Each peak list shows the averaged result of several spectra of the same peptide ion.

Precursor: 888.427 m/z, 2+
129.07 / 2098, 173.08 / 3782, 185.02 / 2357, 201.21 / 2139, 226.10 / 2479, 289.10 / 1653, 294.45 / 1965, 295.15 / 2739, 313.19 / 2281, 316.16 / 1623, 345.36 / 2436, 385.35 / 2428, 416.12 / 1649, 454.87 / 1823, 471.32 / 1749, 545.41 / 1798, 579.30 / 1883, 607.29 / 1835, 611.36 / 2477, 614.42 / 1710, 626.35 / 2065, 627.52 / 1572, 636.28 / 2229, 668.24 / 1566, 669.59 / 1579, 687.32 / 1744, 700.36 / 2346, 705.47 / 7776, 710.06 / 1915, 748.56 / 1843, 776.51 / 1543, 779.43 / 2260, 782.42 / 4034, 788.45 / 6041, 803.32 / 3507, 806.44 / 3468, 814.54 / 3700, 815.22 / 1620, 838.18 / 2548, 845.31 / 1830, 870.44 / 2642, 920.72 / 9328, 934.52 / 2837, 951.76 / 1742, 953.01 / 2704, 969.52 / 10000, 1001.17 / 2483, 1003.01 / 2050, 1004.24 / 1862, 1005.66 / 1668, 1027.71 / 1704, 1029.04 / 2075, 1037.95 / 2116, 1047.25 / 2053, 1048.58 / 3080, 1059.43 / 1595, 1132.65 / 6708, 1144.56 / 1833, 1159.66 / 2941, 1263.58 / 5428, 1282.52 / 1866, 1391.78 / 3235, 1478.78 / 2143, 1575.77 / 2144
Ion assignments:
y5: 705.47
y6 +T: 806.44
y7 +Y: 969.52
y8 +Y: 1132.65
y9 +M: 1263.58
y10 +Q: 1391.78
y11 +S: 1478.78
y12 +P: 1575.77
y12^2+: 788.45
y13^2+ +V: 838.18
b2 +TV: 201.21
b4 +PS: 385.35
b6-H2O: 626.35
a2: 173.08
a7 or y12-H2O^2+: 779.43
Peptide candidates:
- TVPSQMYYTPQWFK: 0.99
Formula: C85H118N18O22S | Protein match: Uncharacterized protein YjjU (yjjU, P39407) | Taxon: Escherichia coli | Stretches of unproven order: P10-K14

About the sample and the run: Organism of origin: Escherichia coli. Fragmentation used: HCD. MS2 resolution: low (0.5 m/z tolerance).